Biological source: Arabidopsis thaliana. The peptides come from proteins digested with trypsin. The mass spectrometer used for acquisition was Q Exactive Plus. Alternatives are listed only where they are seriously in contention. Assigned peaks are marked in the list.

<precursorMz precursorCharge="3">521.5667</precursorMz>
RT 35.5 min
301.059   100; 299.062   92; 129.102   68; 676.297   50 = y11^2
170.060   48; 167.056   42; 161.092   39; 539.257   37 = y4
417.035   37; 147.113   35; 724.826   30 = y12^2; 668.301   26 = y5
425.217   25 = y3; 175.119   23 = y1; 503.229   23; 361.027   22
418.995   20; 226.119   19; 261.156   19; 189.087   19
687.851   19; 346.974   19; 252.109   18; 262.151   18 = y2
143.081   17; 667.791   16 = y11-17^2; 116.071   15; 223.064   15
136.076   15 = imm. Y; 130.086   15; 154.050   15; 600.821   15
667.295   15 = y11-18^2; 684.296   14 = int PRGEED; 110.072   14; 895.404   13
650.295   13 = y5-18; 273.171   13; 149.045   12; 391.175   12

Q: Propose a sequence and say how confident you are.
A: GGPPRGEEDENYSR
Confidence: 99%
Runners-up: nothing close